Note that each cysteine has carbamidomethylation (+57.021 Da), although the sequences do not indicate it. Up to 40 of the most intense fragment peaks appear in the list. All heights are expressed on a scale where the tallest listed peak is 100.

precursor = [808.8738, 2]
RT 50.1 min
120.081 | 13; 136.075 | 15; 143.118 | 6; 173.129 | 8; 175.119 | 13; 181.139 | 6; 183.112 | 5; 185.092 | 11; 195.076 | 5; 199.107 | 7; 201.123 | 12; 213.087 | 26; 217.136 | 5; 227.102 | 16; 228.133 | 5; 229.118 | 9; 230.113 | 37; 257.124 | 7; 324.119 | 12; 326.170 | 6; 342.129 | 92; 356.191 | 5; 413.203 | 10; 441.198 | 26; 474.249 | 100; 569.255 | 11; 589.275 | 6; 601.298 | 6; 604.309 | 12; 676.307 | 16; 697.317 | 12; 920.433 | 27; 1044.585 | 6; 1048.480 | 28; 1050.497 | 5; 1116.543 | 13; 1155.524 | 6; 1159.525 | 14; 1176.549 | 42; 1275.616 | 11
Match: DPEVQQIMSDPAMR (confident, 99%)
Mods: none | Monoisotopic mass: 1615.7334 Da | Precursor mass error: -0.2 ppm | Share of listed intensity explained: 75% | Bond coverage: 9 of 13 | Taxon: Homo sapiens | Order not shown by the fragments: D1-P2, I7-M8, P11-M13
Assignments:
mz,ion
175.119,y1 +R
474.249,y4 +PAM
589.275,y5 +D
676.307,y6 +S
920.433,y8 +IM
1176.549,y10 +QQ
1275.616,y11 +V
213.087,b2 +DP
342.129,b3 +E
441.198,b4 +V
569.255,b5 +Q
697.317,b6 +Q
1159.525,y10-NH3
195.076,b2-H2O
324.119,b3-H2O
185.092,a2
413.203,a4
199.107,PE-CO internal
201.123,EV-CO internal
227.102,PE internal
228.133,VQ internal
229.118,EV internal
257.124,QQ internal
326.170,PEV internal
356.191,VQQ internal

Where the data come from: The sample was prepared from Homo sapiens. The sample: strain: HCA2-hTert; material: primary fibroblasts; genotype: ATG5 knockout; treatment: heavy SILAC labeling (13C6 Arg, 13C6 Lys); time: 4 days of labeling; medium: SILAC MEM with 15% dialyzed FBS; setting: confluent quiescent culture; fraction: 2. Frag. method: HCD.